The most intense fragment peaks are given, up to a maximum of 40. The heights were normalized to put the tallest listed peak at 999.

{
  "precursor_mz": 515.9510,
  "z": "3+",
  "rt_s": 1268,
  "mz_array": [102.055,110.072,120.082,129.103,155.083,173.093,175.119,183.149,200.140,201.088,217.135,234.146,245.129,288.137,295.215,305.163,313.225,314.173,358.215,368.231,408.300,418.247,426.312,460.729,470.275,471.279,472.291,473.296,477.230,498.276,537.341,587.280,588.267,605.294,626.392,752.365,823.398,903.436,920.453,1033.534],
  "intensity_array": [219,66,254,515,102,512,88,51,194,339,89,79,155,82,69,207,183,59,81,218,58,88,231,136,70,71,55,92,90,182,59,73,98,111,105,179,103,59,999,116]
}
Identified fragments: 102.055 immonium E; 120.082 immonium F; 129.103 y1-H2O; 173.093 a2; 200.140 int. AK; 201.088 b2; 234.146 y2; 313.225 int. IAK; 314.173 b3; 426.312 int. IAKI; 460.729 y8++; 471.279 b9++; 477.230 y4; 587.280 y5-H2O; 588.267 y5-NH3; 605.294 y5; 626.392 b6; 752.365 y6; 823.398 y7; 920.453 y8; 1033.534 y9
Putative peptide: AEIAKIPAFQNESK - 99%
Molecular formula: C69H112N18O22; Precursor error: +7.3 ppm; Intensity explained: 71%; Bonds covered: 9 of 13; Protein match: Periplasmic chaperone PpiD (C3Y92_03140, A0A4P6HMG5); Position in protein: 114-127; Precursor neutral mass: 1544.831 Da; Stretches of unproven order: A1-E2, A4-K5, N11-E12, S13-K14

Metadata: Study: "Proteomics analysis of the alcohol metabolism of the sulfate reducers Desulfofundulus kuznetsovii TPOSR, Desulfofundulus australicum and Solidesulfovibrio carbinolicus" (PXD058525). Mid-exponential cells pelleted, sonicated, reduced (DTT), urea-denatured, acrylamide-alkylated, protein aggregation capture on magnetic beads, on-bead trypsin digestion, C8 cleanup; label-free nLC-MS/MS on Orbitrap Exploris 480. Experimental condition: material: cells; genotype: wild type; treatment: electron donor: ethanol; dose: 20 mM; medium: sulfate basal medium with cobalt and vitamin B12; time: mid-exponential phase. Proteins were cut into peptides with trypsin. The spectra come from Orbitrap Exploris 480, and fragmentation was by HCD.